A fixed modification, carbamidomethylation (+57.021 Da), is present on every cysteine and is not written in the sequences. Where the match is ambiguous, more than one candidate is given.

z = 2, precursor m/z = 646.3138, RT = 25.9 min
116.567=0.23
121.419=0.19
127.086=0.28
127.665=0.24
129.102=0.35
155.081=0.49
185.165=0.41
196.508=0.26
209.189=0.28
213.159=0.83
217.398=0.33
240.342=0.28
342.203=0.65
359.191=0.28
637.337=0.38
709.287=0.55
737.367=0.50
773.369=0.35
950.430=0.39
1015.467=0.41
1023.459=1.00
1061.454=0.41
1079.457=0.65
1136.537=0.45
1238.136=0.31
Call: LVELQEEM(ox)ER, 65%; or none of these, 35%
Peak annotations: 185.17 [a2] | 213.16 [b2] | 342.20 [b3] | 709.29 [y5] | 950.43 [y7] | 1015.47 [y8-CH4SO] | 1061.45 [y8-H2O] | 1079.46 [y8]

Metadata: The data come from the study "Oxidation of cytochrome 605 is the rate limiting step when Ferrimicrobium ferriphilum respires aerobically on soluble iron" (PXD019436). Organism of origin: Ferrimicrobium acidiphilum DSM 19497. The peptides come from proteins digested with trypsin. Precursors were fragmented using HCD; instrument: Orbitrap Fusion.